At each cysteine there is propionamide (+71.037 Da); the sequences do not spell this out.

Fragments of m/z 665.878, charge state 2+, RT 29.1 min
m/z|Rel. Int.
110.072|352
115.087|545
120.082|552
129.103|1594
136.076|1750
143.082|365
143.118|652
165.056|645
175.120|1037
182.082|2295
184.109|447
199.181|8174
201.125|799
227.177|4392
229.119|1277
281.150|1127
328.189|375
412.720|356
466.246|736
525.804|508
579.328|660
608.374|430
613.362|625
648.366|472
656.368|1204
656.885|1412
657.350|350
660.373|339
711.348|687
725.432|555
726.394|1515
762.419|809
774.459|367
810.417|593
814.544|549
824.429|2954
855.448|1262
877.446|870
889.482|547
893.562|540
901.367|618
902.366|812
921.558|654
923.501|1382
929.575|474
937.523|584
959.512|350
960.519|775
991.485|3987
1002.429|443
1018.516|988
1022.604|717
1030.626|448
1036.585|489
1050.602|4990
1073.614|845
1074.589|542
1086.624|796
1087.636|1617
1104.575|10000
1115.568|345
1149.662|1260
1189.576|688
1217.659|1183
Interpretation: IIINDRPVEVY
Match confidence: confident, 99%
Chemical formula: C61H99N15O18
Cleavages seen: 9 of 10
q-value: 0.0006
Cleavage: one end was not made by the enzyme
Annotation: y1 = 182.08; y2 = 281.15; y6 = 762.42; y7 = 877.45; y8 = 991.49; y9 = 1104.58; y10 = 1217.66; b2 = 227.18; b6 = 725.43; b8 = 921.56; b9 = 1050.60; b9²⁺ = 525.80; b10 = 1149.66; a2 = 199.18; a8 = 893.56; a9 = 1022.60; int VE-CO = 201.13; int VE = 229.12; int VEV = 328.19; immonium Y = 136.08

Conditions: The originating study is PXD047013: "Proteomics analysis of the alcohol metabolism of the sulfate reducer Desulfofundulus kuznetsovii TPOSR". This one is from Desulfofundulus sp. TPOSR. Conditions of this sample: strain: TPOSR (DSM 110707); genome: GCF_011393055.1; material: cells; treatment: lactate (20 mM) as electron donor; time: mid-exponential phase. Protease for the digest: trypsin. Fragmentation by HCD; spectra measured on Orbitrap Exploris 480.